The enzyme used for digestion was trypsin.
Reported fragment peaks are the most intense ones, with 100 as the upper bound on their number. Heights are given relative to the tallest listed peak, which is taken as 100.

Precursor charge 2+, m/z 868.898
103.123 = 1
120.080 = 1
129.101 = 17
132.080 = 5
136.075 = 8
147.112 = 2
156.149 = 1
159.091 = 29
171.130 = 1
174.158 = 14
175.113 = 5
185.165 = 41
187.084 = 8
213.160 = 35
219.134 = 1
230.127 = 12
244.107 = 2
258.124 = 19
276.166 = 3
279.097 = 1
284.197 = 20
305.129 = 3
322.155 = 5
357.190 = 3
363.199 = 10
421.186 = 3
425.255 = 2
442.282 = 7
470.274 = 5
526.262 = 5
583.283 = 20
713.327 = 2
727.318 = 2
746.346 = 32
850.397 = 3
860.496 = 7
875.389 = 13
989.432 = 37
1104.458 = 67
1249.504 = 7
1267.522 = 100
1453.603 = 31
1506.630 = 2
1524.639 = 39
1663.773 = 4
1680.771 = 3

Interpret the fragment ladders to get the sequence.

The precursor at m/z 868.898 with charge 2+ has a neutral mass of 1735.781 Da.

For the y series, read from the C-terminus and start from water plus a proton (19.018):
y2 276.166: +257.148 = maybe E + K, or R + T; order not shown
y3 363.199: +87.033 = S
y4 526.262: +163.063 = Y
y5 583.283: +57.021 = G
y6 746.346: +163.063 = Y
y7 875.389: +129.043 = E
y8 989.432: +114.043 = N
y9 1104.458: +115.026 = D
y10 1267.522: +163.064 = Y
y11 1453.603: +186.081 = W
y12 1524.639: +71.036 = A
Going from the last y ion to the whole peptide (MH+): 212.15 = maybe L/I + V; order not shown

Reading the b ions from the N-terminus, with a proton (1.007) as the start:
b2 213.160: +212.153 = maybe L/I + V; order not shown
b3 284.197: +71.037 = A
b4 470.274: +186.077 = W

From these steps alone: [212.153]AWYDNEYGYS[257.148].

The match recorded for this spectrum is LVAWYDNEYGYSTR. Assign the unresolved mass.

212.153 = LV (calculated 212.152)
257.148 = TR (calculated 257.149)
The peptide's calculated mass is 1735.784 Da.

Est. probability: 99%
Assignments: y2 = 276.166; y3 = 363.199; y4 = 526.262; y5 = 583.283; y6 = 746.346; y7 = 875.389; y8 = 989.432; y9 = 1104.458; y10 = 1267.522; y11 = 1453.603; y12 = 1524.639; b2 = 213.160; b3 = 284.197; b4 = 470.274; y10-H2O = 1249.504; y12-H2O = 1506.630; a2 = 185.165; a4 = 442.282; int AW-CO = 230.127; int AW = 258.124; int YD = 279.097; int VAW = 357.190; int AWY = 421.186; imm(Y) = 136.075; imm(W) = 159.091